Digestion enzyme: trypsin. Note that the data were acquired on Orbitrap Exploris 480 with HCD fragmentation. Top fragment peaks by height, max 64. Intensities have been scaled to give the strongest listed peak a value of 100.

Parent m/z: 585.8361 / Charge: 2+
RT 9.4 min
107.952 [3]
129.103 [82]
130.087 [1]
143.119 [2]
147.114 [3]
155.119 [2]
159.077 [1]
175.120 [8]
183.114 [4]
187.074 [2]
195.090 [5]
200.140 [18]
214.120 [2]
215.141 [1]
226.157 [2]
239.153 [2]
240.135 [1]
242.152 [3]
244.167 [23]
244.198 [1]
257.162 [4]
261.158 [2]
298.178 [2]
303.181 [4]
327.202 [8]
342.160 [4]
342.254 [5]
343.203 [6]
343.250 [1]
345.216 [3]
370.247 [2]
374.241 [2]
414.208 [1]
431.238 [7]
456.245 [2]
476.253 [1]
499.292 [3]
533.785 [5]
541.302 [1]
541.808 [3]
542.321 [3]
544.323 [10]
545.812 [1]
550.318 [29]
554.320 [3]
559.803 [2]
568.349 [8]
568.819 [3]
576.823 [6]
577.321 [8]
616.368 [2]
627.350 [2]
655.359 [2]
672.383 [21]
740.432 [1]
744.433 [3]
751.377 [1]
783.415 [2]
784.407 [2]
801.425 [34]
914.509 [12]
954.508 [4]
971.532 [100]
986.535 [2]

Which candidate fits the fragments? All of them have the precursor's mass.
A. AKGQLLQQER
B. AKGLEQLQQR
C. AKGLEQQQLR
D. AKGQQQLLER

B
Ion matches (b and y): 6 for A, 15 for B, 12 for C and 6 for D.

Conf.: firm, 99%
Peak identities:
y8	971.532
y6	801.425
y9^2	550.318
y5	672.383
b2	200.140
y7	914.509
y4	544.323
y1	175.120
precursor-NH3^2	577.321
y3	431.238
a4	342.254
b2-NH3	183.114
y8-NH3	954.508
b3	257.162
y2	303.181
internal QL	242.152
y9-NH3^2	541.808
b5	499.292
b3-H2O	239.153
b4	370.247
y5-NH3	655.359
b6	627.350
y6-NH3	784.407
y6-H2O	783.415
b3-NH3	240.135
b7	740.432
y3-NH3	414.208
Likely also present: GENQQEILNK, 2+, precursor 586.80. Ions: y1 147.114, b2 187.074, y2 261.158, y3 374.241, y5 616.368, y6 744.433, y8 986.535